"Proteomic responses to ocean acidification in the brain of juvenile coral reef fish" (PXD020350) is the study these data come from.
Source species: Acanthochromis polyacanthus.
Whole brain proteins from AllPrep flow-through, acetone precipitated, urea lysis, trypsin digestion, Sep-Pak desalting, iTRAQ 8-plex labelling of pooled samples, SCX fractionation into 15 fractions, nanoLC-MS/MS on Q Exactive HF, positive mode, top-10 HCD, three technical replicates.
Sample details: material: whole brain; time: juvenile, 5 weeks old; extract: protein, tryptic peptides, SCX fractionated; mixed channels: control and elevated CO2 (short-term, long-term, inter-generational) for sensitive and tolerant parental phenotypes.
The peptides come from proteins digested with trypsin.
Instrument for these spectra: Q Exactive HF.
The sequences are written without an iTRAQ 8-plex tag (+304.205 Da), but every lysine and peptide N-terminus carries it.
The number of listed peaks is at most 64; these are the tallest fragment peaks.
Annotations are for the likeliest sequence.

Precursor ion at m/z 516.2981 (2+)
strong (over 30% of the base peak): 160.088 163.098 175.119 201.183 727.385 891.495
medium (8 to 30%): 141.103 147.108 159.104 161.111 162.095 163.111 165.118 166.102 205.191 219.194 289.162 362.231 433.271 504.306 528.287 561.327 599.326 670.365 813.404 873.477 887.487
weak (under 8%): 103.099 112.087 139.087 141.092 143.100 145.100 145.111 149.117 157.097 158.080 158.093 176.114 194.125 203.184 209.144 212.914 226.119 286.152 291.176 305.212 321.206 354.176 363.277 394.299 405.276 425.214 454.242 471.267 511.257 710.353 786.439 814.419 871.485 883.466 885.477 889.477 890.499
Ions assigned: imm(R-NH3) 112.087, y1-NH3 158.093, y1 175.119, internal AGP 226.119, y3-NH3 286.152, intact tag 305.212, b1 362.231, a2 405.276, b2 433.271, y5-NH3 454.242, y5 471.267, b3 504.306, y6-NH3 511.257, y6 528.287, b4 561.327, y7 599.326, y8 670.365, b7 786.439
Match: GAAGPAGAR - 99%
Mods: only the fixed ones
Formula: C36[13C]7H74N15[15N]O13
Calculated mass: 1030.5826 Da
Precursor mass error: -1.0 ppm
Cleavages seen: 6 of 8
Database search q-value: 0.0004
Source protein: Collagen, type I, alpha 2 (A0A3Q1EEQ2)
Residues: 943-951
Order not shown by the fragments: P5-G7